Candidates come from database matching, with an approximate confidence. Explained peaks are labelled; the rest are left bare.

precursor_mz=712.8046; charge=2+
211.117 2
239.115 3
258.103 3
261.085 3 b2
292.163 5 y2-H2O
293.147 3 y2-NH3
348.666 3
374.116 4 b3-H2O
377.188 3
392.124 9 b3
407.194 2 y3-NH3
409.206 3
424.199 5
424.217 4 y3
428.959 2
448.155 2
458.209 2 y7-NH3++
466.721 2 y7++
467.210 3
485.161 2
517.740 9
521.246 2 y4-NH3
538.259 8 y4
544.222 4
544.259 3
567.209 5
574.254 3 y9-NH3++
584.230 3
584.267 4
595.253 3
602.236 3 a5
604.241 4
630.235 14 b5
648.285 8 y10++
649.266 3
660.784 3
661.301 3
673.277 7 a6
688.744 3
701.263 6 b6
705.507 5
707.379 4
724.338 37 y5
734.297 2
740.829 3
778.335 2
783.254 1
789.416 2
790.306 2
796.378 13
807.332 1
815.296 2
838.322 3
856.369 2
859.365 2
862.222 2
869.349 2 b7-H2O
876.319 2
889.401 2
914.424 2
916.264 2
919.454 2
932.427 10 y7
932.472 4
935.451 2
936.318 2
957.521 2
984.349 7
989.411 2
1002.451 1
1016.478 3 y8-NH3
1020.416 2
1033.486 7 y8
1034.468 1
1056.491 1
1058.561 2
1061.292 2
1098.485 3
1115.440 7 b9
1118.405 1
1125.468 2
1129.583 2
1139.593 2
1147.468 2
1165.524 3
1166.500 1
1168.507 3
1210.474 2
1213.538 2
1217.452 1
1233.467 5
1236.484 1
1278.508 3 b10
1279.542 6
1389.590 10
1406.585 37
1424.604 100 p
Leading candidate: EMMTHAWNNYK
Certainty: near certain, 99%
Mods: none
Formula: C62H89N17O18S2
Cleavages seen: 10 of 10
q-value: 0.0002
Observed mass: 1423.595 Da
Order not fixed by the main ion series: none

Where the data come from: Species sampled: Mus musculus. Sample details: material: sperm from caudal epididymis; time: 8 weeks old; multiplexed genotypes: Tmem232 knockout and wild type. Protease used: trypsin. The data come from timsTOF Pro. The software merged each recognised isotope cluster into one peak at charge 1.